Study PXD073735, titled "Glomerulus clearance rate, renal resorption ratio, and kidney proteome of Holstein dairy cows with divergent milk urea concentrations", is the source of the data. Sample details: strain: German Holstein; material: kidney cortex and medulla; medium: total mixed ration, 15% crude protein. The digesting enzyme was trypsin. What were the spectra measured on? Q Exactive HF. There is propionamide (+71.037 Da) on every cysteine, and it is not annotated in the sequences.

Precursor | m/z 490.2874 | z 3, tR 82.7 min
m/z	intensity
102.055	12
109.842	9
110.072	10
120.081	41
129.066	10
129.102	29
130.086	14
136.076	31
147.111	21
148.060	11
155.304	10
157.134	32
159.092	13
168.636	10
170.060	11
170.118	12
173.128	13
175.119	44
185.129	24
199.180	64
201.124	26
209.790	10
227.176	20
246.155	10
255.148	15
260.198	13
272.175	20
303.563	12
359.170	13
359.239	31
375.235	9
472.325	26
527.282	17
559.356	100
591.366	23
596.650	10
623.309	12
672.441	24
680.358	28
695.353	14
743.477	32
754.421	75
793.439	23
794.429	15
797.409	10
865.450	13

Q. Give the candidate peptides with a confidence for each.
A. LLANDAQALSLLAR, firm, 99%

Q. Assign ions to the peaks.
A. 175.119: y1 | 246.155: y2 | 359.239: y3 | 472.325: y4 | 559.356: y5 | 672.441: y6 | 743.477: y7 | 227.176: b2 | 527.282: b5 | 797.409: b8 | 199.180: a2